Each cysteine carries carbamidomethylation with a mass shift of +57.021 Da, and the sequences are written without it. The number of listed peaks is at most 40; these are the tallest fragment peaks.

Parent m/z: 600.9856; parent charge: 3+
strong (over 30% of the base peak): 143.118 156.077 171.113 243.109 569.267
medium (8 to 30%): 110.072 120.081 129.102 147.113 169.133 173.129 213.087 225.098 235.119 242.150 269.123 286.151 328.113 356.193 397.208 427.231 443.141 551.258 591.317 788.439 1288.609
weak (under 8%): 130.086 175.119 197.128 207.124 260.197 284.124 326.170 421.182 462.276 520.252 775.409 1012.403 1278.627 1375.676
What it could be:
1. AVAALPHGEVVCAVALSH - strong
Mods: only the fixed ones; Chemical formula: C79H129N23O23S; Explained intensity: 57%; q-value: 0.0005; Specificity: one end was not made by the enzyme
Fragment annotation:
156.077  y1
243.109  y2
356.193  y3
427.231  y4
1278.627  y12
1375.676  y13
171.113  b2
242.150  b3
225.098  y2-H2O
143.118  a2
207.124  int(PH-CO)
235.119  int(PH)
421.182  int(PHGE)
520.252  int(PHGEV)
110.072  imm(H)

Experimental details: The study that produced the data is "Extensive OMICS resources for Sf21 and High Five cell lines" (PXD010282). The study's record names Spodoptera frugiperda and Trichoplusia ni. The sample: strain: Sf21; material: cells; extract: tryptic peptides, high pH reversed-phase prefractionated; method: MaxQuant Andromeda peak list, HCD FTMS. Peptides were generated by digestion with trypsin. Peaks come from MaxQuant's processed lists, in which most multiply charged fragments are given as 1+.